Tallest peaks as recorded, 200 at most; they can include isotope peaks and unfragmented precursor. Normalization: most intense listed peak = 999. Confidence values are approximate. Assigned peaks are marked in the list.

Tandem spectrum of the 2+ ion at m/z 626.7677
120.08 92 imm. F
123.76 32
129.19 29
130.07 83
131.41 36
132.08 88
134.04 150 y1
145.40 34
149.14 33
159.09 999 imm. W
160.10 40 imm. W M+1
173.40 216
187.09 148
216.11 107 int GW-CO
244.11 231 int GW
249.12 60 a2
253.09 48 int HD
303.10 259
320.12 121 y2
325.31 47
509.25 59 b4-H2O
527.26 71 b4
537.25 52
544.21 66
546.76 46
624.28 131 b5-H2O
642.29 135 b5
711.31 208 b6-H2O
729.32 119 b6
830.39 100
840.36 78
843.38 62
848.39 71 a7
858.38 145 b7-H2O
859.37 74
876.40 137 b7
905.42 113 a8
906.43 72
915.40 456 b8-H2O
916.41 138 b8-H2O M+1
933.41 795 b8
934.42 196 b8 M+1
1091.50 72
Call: EFLHDSFGWD [firm, 99%]
Modifications: none; Elemental formula: C59H73N13O18; Monoisotopic mass: 1251.5197 Da; Mass error: +1.0 ppm; Protein: Isocitrate dehydrogenase [NADP] (icd2, A0A0D8FUQ2); Neutral mass: 1251.521 Da; Peptide ends: one end was not made by the enzyme

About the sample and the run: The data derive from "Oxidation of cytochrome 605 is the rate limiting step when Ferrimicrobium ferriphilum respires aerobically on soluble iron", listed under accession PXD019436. The sample was prepared from Ferrimicrobium acidiphilum DSM 19497. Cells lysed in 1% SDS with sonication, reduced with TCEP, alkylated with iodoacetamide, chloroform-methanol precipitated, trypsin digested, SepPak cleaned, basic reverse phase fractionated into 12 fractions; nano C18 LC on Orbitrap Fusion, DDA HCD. Conditions of this sample: run type: fraction series; strain: DSM 19497; material: cells; fraction: basic reverse phase fraction 08. Digestion: trypsin. Instrument: Orbitrap Fusion (fragmentation by HCD).